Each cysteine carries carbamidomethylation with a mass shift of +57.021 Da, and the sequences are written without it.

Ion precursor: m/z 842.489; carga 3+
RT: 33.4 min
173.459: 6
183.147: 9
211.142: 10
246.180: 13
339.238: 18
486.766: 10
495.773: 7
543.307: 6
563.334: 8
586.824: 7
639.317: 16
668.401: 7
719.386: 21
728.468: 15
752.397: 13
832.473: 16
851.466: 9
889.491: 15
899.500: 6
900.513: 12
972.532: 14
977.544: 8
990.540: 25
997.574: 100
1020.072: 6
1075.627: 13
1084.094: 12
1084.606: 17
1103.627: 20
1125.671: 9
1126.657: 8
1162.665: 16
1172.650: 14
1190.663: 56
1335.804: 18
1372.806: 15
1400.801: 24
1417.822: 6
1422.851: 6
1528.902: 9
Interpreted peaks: 246.180 y2, 728.468 y7, 900.513 y9, 997.574 y10, 1125.671 y11, 563.334 y11++, 1335.804 y13, 668.401 y13++, 1422.851 y14, 719.386 b7, 832.473 b8, 889.491 b9, 990.540 b10, 495.773 b10++, 1103.627 b11, 1190.663 b12, 1400.801 b14, 1528.902 b15, 899.500 b18++, 1020.072 b21++, 1084.094 b22++, 972.532 b10-H2O, 486.766 b10-H2O++, 543.307 b11-H2O++, 1172.650 b12-H2O, 586.824 b12-H2O++, 1075.627 a11, 1162.665 a12, 1372.806 a14, 339.238 PLK internal
Candidate: RSAIGSFLGTLSPLKPGDLGAQIVK [almost certain, 99%]
Molecular formula: C114H193N31O33
Calculated monoisotopic mass: 2524.4377 Da
Explained intensity: 83%
Protein match: Acetyl-CoA C-acetyltransferase (atoB, D5RE94)
Species: Fusobacterium nucleatum
Order not fixed by the main ion series: R1-F7, P13-L14, G17-D18, L19-A21, V24-K25

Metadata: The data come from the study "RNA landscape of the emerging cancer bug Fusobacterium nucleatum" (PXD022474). Sample from Fusobacterium nucleatum subsp. nucleatum ATCC 23726. Proteins alkylated, acetone precipitated and trypsin digested; peptides desalted and analysed by nano LC-MS/MS on an Orbitrap Fusion with PicoView ion source. Sample details: strain: ATCC 23726. The peptides result from digestion with trypsin. Acquisition details: instrument Orbitrap Fusion, fragmentation HCD.